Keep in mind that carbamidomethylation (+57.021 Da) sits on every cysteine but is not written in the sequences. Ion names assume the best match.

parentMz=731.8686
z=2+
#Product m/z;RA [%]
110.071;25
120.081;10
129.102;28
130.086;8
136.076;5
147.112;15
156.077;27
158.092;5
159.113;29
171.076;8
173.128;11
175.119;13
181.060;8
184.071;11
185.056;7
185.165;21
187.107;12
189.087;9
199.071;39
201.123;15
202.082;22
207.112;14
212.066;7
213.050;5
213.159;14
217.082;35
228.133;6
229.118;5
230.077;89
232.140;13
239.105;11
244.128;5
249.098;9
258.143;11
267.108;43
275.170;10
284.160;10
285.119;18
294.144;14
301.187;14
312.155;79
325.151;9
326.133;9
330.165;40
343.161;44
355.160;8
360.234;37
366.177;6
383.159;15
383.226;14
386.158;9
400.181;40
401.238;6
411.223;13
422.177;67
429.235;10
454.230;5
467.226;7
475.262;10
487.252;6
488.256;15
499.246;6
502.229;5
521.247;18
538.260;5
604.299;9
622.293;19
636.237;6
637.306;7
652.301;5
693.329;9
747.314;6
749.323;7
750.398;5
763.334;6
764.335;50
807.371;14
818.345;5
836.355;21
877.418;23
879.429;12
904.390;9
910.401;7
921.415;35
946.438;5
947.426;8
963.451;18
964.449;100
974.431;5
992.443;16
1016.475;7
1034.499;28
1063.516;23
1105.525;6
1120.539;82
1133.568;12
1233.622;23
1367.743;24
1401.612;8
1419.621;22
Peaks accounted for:
156.08	y1
285.12	y2
422.18	y3
521.25	y4
622.29	y5
693.33	y6
807.37	y7
921.42	y8
1034.50	y9
1133.57	y10
217.08	b2
330.17	b3
429.24	b4
267.11	y2-H2O
904.39	y8-NH3
199.07	b2-H2O
312.16	b3-H2O
411.22	b4-H2O
189.09	a2
401.24	a4
366.18	int. VHE
467.23	int. TVHE
110.07	Imm-H
Top hit: ESIVLNNATVHEH
Match probability: 99%
Calculated mass: 1461.7212 Da; Precursor error: +1.0 ppm; Bond coverage: 11 of 12; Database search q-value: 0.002; Protein match: Mannose-1-phosphate guanyltransferase alpha (LOC118277452, A0A2H1WMW3); Specificity: one end was not made by the enzyme

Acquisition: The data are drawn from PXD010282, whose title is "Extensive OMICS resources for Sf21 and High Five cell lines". Species listed for the study: Spodoptera frugiperda and Trichoplusia ni. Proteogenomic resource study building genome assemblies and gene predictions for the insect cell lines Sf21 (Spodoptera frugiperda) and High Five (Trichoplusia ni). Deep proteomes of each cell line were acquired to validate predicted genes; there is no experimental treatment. Protease for the digest: trypsin. These are deconvoluted peaks, so an ion of higher charge, the precursor included, can appear at its 1+ m/z.